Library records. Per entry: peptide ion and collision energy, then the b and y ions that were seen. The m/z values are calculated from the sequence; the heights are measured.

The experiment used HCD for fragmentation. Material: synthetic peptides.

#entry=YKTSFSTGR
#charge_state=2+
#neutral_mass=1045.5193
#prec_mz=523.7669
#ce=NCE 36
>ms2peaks
pico 175.119 intens. 5 y(1);
pico 232.140 intens. 1 y(2);
pico 292.166 intens. 15 b(2);
pico 333.188 intens. 2 y(3);
pico 393.213 intens. 3 b(3);
pico 420.220 intens. 8 y(4);
pico 442.235 intens. 7 y(8)^2;
pico 567.289 intens. 11 y(5);
pico 654.321 intens. 34 y(6);
pico 755.368 intens. 100 y(7);
pico 883.463 intens. 4 y(8)

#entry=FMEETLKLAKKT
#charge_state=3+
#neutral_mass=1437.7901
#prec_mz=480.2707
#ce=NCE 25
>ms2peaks
pico 120.066 intens. 2 y(1);
pico 248.160 intens. 3 y(2);
pico 279.116 intens. 9 b(2);
pico 447.293 intens. 2 y(4);
pico 451.805 intens. 2 y(8)^2;
pico 516.327 intens. 8 y(9)^2;
pico 560.377 intens. 2 y(5);
pico 580.848 intens. 100 y(10)^2;
pico 646.368 intens. 64 y(11)^2;
pico 660.373 intens. 2 b(11)^2;
pico 688.472 intens. 1 y(6)

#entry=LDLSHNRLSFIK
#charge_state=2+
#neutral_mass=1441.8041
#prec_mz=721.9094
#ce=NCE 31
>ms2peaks
pico 147.113 intens. 52 y(1);
pico 229.118 intens. 24 b(2);
pico 260.197 intens. 31 y(2);
pico 342.202 intens. 4 b(3);
pico 407.265 intens. 7 y(3);
pico 418.722 intens. 5 b(7)^2;
pico 494.297 intens. 10 y(4);
pico 507.796 intens. 13 y(8)^2;
pico 518.780 intens. 37 b(9)^2;
pico 551.312 intens. 14 y(9)^2;
pico 566.293 intens. 4 b(5);
pico 592.315 intens. 59 b(10)^2;
pico 607.381 intens. 3 y(5);
pico 607.854 intens. 100 y(10)^2;
pico 648.857 intens. 20 b(11)^2;
pico 665.367 intens. 19 y(11)^2;
pico 836.437 intens. 5 b(7);
pico 877.525 intens. 23 y(7);
pico 1014.584 intens. 16 y(8);
pico 1036.553 intens. 6 b(9);
pico 1101.616 intens. 20 y(9);
pico 1183.622 intens. 36 b(10);
pico 1296.706 intens. 19 b(11)

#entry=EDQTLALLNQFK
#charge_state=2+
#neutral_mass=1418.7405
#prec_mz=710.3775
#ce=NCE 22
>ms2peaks
pico 147.113 intens. 8 y(1);
pico 245.077 intens. 2 b(2);
pico 294.181 intens. 11 y(2);
pico 373.135 intens. 13 b(3);
pico 422.240 intens. 7 y(3);
pico 474.183 intens. 16 b(4);
pico 536.283 intens. 48 y(4);
pico 587.267 intens. 22 b(5);
pico 588.343 intens. 9 y(10)^2;
pico 649.367 intens. 50 y(5);
pico 658.304 intens. 17 b(6);
pico 762.451 intens. 55 y(6);
pico 771.388 intens. 13 b(7);
pico 833.488 intens. 100 y(7);
pico 884.472 intens. 10 b(8);
pico 946.572 intens. 24 y(8);
pico 998.515 intens. 2 b(9);
pico 1047.620 intens. 18 y(9);
pico 1126.574 intens. 3 b(10);
pico 1175.678 intens. 2 y(10);
pico 1273.642 intens. 3 b(11)

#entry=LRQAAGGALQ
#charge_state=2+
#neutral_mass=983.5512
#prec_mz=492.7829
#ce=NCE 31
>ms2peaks
pico 147.076 intens. 100 y(1);
pico 260.160 intens. 29 y(2);
pico 270.192 intens. 2 b(2);
pico 327.688 intens. 4 b(7)^2;
pico 331.198 intens. 2 y(3);
pico 363.206 intens. 6 b(8)^2;
pico 445.241 intens. 4 y(5);
pico 469.288 intens. 2 b(4);
pico 516.278 intens. 2 y(6);
pico 540.325 intens. 8 b(5);
pico 587.315 intens. 2 y(7);
pico 597.347 intens. 4 b(6);
pico 654.368 intens. 17 b(7);
pico 725.405 intens. 85 b(8);
pico 838.489 intens. 77 b(9)

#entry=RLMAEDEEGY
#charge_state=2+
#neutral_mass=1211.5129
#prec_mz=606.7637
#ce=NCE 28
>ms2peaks
pico 182.081 intens. 56 y(1);
pico 239.103 intens. 65 y(2);
pico 270.192 intens. 3 b(2);
pico 368.145 intens. 4 y(3);
pico 401.233 intens. 10 b(3);
pico 423.195 intens. 3 b(7)^2;
pico 472.270 intens. 9 b(4);
pico 487.716 intens. 3 b(8)^2;
pico 516.227 intens. 3 b(9)^2;
pico 601.313 intens. 22 b(5);
pico 612.215 intens. 1 y(5);
pico 716.340 intens. 27 b(6);
pico 845.382 intens. 52 b(7);
pico 974.425 intens. 100 b(8);
pico 1031.446 intens. 70 b(9)

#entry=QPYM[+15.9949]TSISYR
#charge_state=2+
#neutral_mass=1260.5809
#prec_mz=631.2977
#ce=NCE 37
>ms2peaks
pico 175.119 intens. 46 y(1);
pico 338.182 intens. 15 y(2);
pico 389.182 intens. 1 b(3);
pico 425.214 intens. 59 y(3);
pico 538.298 intens. 31 y(4);
pico 625.330 intens. 90 y(5);
pico 726.378 intens. 100 y(6);
pico 873.413 intens. 13 y(7);
pico 1036.477 intens. 14 y(8)

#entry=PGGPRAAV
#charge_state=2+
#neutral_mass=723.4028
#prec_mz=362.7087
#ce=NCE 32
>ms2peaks
pico 118.086 intens. 3 y(1);
pico 155.081 intens. 6 b(2);
pico 212.103 intens. 2 b(3);
pico 233.132 intens. 2 b(5)^2;
pico 304.169 intens. 2 b(7)^2;
pico 465.257 intens. 2 b(5);
pico 513.314 intens. 5 y(5);
pico 536.294 intens. 1 b(6);
pico 570.336 intens. 18 y(6);
pico 607.331 intens. 3 b(7);
pico 627.357 intens. 100 y(7)

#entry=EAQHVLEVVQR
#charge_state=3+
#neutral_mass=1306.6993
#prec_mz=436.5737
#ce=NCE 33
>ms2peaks
pico 175.119 intens. 39 y(1);
pico 201.627 intens. 6 y(3)^2;
pico 251.161 intens. 1 y(4)^2;
pico 283.140 intens. 4 b(5)^2;
pico 303.178 intens. 52 y(2);
pico 402.246 intens. 100 y(3);
pico 466.204 intens. 7 b(4);
pico 490.288 intens. 5 y(8)^2;
pico 501.314 intens. 68 y(4);
pico 565.273 intens. 10 b(5);
pico 630.357 intens. 48 y(5);
pico 678.357 intens. 4 b(6);
pico 743.441 intens. 17 y(6);
pico 807.400 intens. 5 b(7);
pico 842.509 intens. 10 y(7)

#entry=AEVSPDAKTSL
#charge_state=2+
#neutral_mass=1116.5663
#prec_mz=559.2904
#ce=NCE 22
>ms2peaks
pico 132.102 intens. 5 y(1);
pico 201.087 intens. 69 b(2);
pico 219.134 intens. 6 y(2);
pico 300.155 intens. 39 b(3);
pico 320.182 intens. 2 y(3);
pico 366.200 intens. 33 y(7)^2;
pico 387.187 intens. 49 b(4);
pico 409.716 intens. 12 y(8)^2;
pico 448.277 intens. 4 y(4);
pico 459.251 intens. 29 y(9)^2;
pico 484.240 intens. 1 b(5);
pico 493.743 intens. 4 b(10)^2;
pico 519.314 intens. 4 y(5);
pico 523.772 intens. 3 y(10)^2;
pico 634.341 intens. 4 y(6);
pico 670.304 intens. 2 b(7);
pico 731.393 intens. 100 y(7);
pico 798.399 intens. 2 b(8);
pico 818.425 intens. 71 y(8);
pico 899.447 intens. 6 b(9);
pico 917.494 intens. 35 y(9);
pico 986.479 intens. 6 b(10)